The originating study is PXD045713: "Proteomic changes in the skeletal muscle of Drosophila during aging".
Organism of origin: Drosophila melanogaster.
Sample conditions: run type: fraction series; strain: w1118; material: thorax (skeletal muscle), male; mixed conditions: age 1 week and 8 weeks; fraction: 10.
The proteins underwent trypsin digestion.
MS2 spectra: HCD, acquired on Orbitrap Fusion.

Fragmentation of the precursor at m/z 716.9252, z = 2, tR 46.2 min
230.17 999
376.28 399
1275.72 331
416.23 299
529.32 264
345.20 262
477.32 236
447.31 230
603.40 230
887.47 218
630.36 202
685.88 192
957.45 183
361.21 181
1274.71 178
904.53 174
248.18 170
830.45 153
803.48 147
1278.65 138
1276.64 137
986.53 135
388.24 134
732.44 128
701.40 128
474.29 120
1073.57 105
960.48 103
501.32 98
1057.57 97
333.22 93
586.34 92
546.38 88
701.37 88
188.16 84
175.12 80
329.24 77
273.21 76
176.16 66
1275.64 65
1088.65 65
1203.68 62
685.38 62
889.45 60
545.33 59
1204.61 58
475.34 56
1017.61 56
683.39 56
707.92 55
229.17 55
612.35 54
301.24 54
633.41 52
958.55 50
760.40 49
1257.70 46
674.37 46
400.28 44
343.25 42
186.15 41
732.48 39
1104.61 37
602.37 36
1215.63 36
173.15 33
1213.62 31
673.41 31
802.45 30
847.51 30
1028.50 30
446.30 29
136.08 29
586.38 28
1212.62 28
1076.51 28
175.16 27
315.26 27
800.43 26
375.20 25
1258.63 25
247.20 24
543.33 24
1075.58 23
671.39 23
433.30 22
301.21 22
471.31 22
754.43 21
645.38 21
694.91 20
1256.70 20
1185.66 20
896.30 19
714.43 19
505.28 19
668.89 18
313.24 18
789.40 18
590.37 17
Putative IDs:
1. [TMT6plex]-VAADDVSAVK[TMT6plex], 0.99
Mods: a TMT 6/10/11-plex tag on the N-terminus and a TMT 6/10/11-plex tag on K10
Formula: C57[13C]8H111N13[15N]2O20
Theoretical neutral mass: 1431.8339 Da
Bonds covered: 9 of 9
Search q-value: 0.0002
Organism: Drosophila melanogaster
Order not fixed by the main ion series: none
Explained peaks: [(230.17, "intact tag"), (301.24, "a1+"), (329.24, "b1+"), (376.28, "y1+"), (400.28, "b2+"), (471.31, "b3+"), (475.34, "y2+"), (546.38, "y3+"), (586.34, "b4+"), (633.41, "y4+"), (701.37, "b5+"), (707.92, "parent-H2O++"), (732.48, "y5+"), (800.43, "b6+"), (847.51, "y6+"), (887.47, "b7+"), (1057.57, "b9+"), (1104.61, "y9+")]